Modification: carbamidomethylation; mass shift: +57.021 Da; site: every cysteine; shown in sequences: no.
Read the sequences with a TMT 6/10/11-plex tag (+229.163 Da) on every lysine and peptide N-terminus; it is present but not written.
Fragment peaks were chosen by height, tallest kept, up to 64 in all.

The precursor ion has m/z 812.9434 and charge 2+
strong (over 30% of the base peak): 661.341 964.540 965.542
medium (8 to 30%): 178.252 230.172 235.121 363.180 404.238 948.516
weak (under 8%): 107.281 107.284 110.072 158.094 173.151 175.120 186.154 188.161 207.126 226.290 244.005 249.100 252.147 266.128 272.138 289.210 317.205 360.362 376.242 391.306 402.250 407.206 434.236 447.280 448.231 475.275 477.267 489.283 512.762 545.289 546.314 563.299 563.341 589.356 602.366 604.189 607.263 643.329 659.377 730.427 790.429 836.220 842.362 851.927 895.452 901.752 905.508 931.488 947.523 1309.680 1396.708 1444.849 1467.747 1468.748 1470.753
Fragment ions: 110.072 is immonium H | 158.094 is y1-NH3 | 175.120 is y1 | 207.126 is PH-CO internal | 230.172 is tag ion | 235.121 is PH internal | 266.128 is HQ internal | 272.138 is y2-NH3 | 289.210 is a1 | 317.205 is b1 | 363.180 is PHQ internal | 376.242 is a2 | 402.250 is y3 | 404.238 is b2 | 447.280 is a3 | 448.231 is b7^2 | 475.275 is b3 | 489.283 is y4 | 546.314 is b4 | 563.299 is PHQLS internal | 602.366 is y5 | 643.329 is b5-H2O | 661.341 is b5 | 730.427 is y6 | 895.452 is b7 | 964.540 is y8
First choice: SSAADPHQLSLNR
Confidence: near certain
Formula: C65[13C]4H114N21[15N]O23
Calculated mass: 1623.8532 Da
Bonds covered: 10 of 12
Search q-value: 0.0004
Protein match: Uncharacterized protein (Dhaf_4042, B8FT36)
Location: 99-111
Protein's organism: Desulfitobacterium hafniense
Measured neutral mass: 1623.872 Da
Termini: one end was not made by the enzyme
Residues whose order the peaks leave open: P6-H7, L11-N12

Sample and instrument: Species of origin: Desulfitobacterium hafniense DCB-2. Recorded for this sample: strain: DCB-2; material: cells; extract: OFF-Gel peptide fraction; fraction: 10. Digested with trypsin. The instrument was Orbitrap Fusion Lumos, and the fragmentation method was HCD.